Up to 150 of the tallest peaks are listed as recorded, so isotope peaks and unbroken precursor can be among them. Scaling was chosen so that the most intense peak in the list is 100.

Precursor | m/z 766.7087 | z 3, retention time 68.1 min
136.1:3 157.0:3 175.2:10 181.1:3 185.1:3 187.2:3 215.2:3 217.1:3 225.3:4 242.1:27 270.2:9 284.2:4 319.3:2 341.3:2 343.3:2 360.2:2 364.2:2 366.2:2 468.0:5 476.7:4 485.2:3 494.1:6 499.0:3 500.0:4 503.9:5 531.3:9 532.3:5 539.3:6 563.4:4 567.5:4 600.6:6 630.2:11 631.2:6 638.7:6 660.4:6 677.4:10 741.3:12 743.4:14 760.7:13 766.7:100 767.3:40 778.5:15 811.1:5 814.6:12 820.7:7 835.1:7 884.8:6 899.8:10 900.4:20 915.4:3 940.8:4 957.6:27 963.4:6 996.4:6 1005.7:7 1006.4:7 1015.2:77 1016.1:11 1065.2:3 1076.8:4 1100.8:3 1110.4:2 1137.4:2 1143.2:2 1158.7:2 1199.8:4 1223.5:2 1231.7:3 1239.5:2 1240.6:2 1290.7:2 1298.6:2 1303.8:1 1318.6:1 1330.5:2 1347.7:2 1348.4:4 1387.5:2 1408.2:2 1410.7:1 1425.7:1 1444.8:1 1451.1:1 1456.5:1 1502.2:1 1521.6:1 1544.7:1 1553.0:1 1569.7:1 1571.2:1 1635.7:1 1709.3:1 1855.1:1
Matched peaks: 175.2: y1, 531.3: y5, 743.4: y7, 814.6: y8, 1298.6: y12, 1569.7: y14, 820.7: y15^2, 900.4: y17^2, 957.6: y18^2, 638.7: y18^3, 1015.2: y19^2, 677.4: y19^3, 157.0: b1, 270.2: b2, 1347.7: b12, 778.5: b14^2, 835.1: b15^2, 539.3: b5-H2O, 242.1: a2, 630.2: a6 or y6, 760.7: precursor-H2O^3, 136.1: Imm-Y
Match: [+42.0106]-NIDDGTADRPYSHALVAGIDR 0.85
Modified residues: acetylation on the N-terminus; Chemical formula: C97H152N30O35; Theoretical neutral mass: 2297.1036 Da; Error: +0.3 ppm; Backbone bonds with an ion: 13 of 20; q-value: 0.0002; Organism: Danio rerio

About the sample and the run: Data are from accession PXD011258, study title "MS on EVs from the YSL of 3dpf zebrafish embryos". Sample organism: Danio rerio. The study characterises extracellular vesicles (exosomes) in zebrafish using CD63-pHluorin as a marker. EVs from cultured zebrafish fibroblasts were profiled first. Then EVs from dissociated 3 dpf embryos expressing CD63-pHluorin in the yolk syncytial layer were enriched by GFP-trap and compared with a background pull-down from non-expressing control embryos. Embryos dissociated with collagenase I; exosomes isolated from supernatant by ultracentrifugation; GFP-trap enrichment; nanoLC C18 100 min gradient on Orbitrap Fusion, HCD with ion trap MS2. The sample: material: extracellular vesicles. The protease here was trypsin. Fragmentation was carried out by HCD, with LTQ Orbitrap as the instrument. Expect fragment mass errors of up to 0.5 m/z.